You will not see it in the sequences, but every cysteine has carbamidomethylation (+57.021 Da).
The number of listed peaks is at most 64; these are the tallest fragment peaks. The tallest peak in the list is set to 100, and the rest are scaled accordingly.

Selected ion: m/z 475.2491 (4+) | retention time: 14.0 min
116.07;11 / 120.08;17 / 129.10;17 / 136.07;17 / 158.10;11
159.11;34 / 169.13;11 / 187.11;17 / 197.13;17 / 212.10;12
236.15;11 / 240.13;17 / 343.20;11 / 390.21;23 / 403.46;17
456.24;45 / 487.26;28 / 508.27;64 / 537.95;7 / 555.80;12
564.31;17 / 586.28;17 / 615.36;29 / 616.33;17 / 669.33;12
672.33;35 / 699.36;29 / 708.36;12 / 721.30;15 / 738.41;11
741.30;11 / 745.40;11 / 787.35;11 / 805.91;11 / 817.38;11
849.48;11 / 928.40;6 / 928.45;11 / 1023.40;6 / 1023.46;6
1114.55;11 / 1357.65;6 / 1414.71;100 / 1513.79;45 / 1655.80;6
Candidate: SVTPVANVDDREKPNTR - 0.99
PTMs: none | Chemical formula: C78H132N26O29 | Explained intensity: 48% | Backbone bonds with an ion: 9 of 16 | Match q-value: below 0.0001
What each peak is: y3 (390.21); y4 (487.26); y5 (615.36); y8 2+ (508.27); y11 2+ (672.33); y12 (1414.71); y13 (1513.79); y14 2+ (805.91); b2 (187.11); a2 (159.11); int(PV) (197.13); int(PN) (212.10)

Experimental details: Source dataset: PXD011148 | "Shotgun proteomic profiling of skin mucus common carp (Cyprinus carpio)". This sample is of Cyprinus carpio origin. Sample conditions: material: skin mucus; treatment: Ichthyophthirius multifiliis exposure by cohabitation; time: 1 day post-exposure; group: exposed 1 day. Protease for the digest: trypsin. Instrument used: TripleTOF 5600.